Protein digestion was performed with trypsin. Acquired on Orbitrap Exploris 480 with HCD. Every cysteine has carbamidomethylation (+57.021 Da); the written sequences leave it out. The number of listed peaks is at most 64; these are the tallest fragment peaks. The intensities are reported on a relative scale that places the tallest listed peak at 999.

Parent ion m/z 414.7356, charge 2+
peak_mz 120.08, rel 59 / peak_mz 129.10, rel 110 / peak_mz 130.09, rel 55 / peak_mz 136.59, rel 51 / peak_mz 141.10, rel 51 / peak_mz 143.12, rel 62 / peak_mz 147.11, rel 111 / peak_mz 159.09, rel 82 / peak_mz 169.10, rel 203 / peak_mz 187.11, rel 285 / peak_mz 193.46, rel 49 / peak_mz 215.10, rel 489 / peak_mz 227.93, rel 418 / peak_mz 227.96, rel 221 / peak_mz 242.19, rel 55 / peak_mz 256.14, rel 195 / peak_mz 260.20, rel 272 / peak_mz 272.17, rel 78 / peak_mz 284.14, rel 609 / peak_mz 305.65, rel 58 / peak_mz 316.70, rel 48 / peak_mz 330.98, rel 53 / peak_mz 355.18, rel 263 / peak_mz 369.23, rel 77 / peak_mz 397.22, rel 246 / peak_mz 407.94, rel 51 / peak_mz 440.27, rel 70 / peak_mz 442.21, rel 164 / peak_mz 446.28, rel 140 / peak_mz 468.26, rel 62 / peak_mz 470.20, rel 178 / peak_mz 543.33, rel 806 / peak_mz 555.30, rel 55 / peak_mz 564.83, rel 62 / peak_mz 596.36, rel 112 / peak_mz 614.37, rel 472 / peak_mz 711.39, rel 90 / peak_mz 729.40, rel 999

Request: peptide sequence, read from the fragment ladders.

The precursor sits at m/z 414.7356 with charge 2+, so the neutral mass is 827.457 Da.

In the y series, reading runs from the C-terminus and begins at water plus a proton (19.018):
y1 147.11: +128.09 = K
y2 260.20: +113.09 = L/I
y3 446.28: +186.08 = W
y4 543.33: +97.05 = P
y5 614.37: +71.04 = A
y6 729.40: +115.03 = D
The whole peptide (MH+) lies 99.06 above the last y ion, matching V

Spectrum assigned to VDAPWIK (calc. 827.454 Da). Caveat: nothing in these steps tells L from I.

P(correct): 99%
Fragment annotation:
- 147.11: y1
- 260.20: y2
- 446.28: y3
- 543.33: y4
- 272.17: y4^2+
- 614.37: y5
- 729.40: y6
- 215.10: b2
- 129.10: y1-18
- 130.09: y1-17
- 242.19: y2-18
- 711.39: y6-18
- 187.11: a2
- 141.10: int(AP-28)
- 169.10: int(AP)
- 256.14: int(PW-28)
- 284.14: int(PW)
- 355.18: int(APW)
- 397.22: int(PWI)
- 470.20: int(DAPW)
- 159.09: immonium W